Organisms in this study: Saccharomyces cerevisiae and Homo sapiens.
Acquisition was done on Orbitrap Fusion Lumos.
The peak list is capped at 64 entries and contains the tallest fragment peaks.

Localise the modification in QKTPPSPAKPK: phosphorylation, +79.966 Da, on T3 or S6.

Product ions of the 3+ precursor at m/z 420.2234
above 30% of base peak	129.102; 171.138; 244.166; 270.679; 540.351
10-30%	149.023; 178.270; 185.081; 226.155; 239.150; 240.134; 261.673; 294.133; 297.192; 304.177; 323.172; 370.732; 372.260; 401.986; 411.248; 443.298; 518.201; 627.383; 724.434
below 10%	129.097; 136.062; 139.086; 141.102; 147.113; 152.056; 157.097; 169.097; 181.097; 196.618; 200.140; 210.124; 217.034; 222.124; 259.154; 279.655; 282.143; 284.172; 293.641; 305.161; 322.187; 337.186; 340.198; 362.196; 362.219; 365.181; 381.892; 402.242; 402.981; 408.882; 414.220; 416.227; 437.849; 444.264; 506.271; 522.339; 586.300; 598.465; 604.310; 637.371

QKT(+79.97)PPSPAKPK, with T3 as the site. The observation of y8++ at 411.248, y6+ at 627.383 and y7+ at 724.434 is consistent with T3 and inconsistent with S6.

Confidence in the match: 0.99
What each peak is: 129.102: y1-H2O+, 141.102: internal PA-CO, 147.113: y1+, 169.097: internal PA, 200.140: internal AK, 226.155: y2-H2O+, 239.150: b2-H2O+, 240.134: b2-NH3+, 244.166: y2+, 270.679: y5++, 282.143: internal PPS, 297.192: internal PAK, 340.198: b3-H3PO4+, 372.260: y3+, 402.242: y8-H2O++, 411.248: y8++, 414.220: p-H2O+++, 443.298: y4+, 518.201: b4-NH3+, 540.351: y5+, 627.383: y6+, 724.434: y7+